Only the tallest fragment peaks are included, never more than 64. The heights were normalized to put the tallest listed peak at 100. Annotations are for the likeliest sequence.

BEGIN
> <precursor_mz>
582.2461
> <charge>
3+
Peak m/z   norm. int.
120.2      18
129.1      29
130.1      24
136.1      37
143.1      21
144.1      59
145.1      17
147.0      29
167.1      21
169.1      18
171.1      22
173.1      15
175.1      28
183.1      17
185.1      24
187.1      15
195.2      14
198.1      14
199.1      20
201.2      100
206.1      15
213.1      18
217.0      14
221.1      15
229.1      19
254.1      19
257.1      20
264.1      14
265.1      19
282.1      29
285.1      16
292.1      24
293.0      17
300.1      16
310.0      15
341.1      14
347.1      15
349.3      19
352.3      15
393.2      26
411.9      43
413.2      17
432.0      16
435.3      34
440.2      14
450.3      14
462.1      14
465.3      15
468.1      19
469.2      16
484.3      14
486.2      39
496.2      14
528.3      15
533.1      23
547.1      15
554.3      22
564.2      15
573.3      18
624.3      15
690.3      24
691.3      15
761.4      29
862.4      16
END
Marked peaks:
y(1) +K 147.0
y(3) +SD 349.3
y(4) +H 486.2
y(6) +GF 690.3
y(7) +A 761.4
y(8) +T 862.4
y(8)^2+ 432.0
b(2) +DL 229.1
b(9)^2+ 528.3
y(1)-H2O 129.1
b(7)-H3PO4^2+ 393.2
a(2) 201.2
imm. F 120.2
Candidate: DLQS[Phospho]PDFTAGFHSDK - highly likely
Modified residues: phosphorylation on S4
Chemical formula: C73H106N19O29P
Calculated mass: 1743.7141 Da
Taxon: Mus musculus
Stretches of unproven order: D1-L2, Q3-F7, G10-F11, S13-D14

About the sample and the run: Material from Mus musculus was analysed. The mass spectrometer used for acquisition was Orbitrap Fusion Lumos. Fragment tolerance: 0.5 m/z.